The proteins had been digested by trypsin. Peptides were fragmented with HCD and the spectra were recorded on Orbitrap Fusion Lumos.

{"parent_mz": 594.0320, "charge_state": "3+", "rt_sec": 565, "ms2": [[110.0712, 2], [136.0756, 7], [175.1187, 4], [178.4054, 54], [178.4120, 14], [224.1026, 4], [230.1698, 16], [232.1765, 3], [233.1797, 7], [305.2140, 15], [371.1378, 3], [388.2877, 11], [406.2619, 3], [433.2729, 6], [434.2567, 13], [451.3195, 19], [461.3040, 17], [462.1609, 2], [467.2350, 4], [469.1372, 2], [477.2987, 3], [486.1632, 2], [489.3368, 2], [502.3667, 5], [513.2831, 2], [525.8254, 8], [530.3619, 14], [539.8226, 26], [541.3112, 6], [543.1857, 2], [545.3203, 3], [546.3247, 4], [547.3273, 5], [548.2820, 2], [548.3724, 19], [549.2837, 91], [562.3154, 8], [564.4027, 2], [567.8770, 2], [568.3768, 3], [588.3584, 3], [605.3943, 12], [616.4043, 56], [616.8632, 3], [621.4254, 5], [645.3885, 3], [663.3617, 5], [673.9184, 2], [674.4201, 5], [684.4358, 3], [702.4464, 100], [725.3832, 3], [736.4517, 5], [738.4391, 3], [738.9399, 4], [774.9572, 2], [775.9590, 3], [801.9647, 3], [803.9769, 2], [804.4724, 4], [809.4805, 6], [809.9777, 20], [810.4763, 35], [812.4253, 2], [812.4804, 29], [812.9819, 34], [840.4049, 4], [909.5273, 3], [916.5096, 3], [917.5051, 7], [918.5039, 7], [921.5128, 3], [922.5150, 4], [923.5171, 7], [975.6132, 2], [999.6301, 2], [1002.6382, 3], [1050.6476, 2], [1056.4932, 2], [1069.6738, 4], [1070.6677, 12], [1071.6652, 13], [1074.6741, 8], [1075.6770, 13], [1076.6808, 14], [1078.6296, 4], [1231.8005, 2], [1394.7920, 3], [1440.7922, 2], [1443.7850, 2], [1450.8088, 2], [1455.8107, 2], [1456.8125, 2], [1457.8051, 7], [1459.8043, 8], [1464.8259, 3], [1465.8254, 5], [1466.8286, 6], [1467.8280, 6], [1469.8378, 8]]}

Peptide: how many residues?
Number of residues: 8.

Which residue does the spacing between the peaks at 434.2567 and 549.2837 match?
They sit 115.0270 apart, and that matches aspartate (D) (residue mass 115.0269).

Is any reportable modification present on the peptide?
Yes, list a TMTpro tag on the N-terminus, a TMTpro tag on K4 and a TMTpro tag on K8.

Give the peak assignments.
305.2140: intact tag, 406.2619: a1+, 434.2567: b1+, 451.3195: y1+, 530.3619: y2-H2O+, 539.8226: b4++, 548.3724: y2+, 549.2837: b2+, 567.8770: y5++, 605.3943: y3+, 616.4043: y6++, 616.8632: b6++, 645.3885: internal DPK[TMTpro], 673.9184: y7++, 684.4358: y4-H2O+, 702.4464: y4+, 1050.6476: a4+, 1078.6296: b4+, 1231.8005: y6+

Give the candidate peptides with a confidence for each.
[TMTpro]-EDPK[TMTpro]PGPK[TMTpro]
Match confidence: 0.99

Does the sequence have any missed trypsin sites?
None present.

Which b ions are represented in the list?
b1, b2, b4 and b6.